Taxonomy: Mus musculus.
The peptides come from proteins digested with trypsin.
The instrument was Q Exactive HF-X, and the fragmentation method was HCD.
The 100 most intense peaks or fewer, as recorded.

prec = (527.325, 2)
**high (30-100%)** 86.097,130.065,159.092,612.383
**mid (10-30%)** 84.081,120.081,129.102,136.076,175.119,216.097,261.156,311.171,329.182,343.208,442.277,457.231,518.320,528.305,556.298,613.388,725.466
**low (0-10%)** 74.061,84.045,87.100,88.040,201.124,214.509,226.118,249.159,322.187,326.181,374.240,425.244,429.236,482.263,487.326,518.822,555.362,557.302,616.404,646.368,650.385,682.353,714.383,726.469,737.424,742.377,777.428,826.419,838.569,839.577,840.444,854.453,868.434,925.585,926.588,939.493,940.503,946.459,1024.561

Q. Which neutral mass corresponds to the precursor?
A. (m/z − 1.00728) × 2 = 1052.635 Da.

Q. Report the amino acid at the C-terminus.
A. Arginine, R.

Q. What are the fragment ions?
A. immonium Q-NH3 at 84.045 | immonium L/I at 86.097 | immonium L/I iso1 at 87.100 | y1 at 175.119 | internal SL at 201.124 | b2 at 216.097 | b3-H2O at 311.171 | y3-NH3 at 326.181 | b3 at 329.182 | y3 at 343.208 | b4-NH3 at 425.244 | y4 at 442.277 | b5-NH3 at 482.263 | precursor-H2O²⁺ at 518.320 | precursor-H2O²⁺ iso1 at 518.822 | y5 at 555.362 | y7 at 725.466 | y7 iso1 at 726.469 | y9 at 925.585 | y9 iso1 at 926.588

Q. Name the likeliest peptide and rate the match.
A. QSLLGLVPAR [0.99]

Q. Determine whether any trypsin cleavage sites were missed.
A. Missed cleavages: none.

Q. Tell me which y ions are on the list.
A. y1, y3, y4, y5, y7 and y9.

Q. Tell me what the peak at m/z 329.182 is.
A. m/z 329.182 is b3: the first 3 residues (QSL), charge 1+.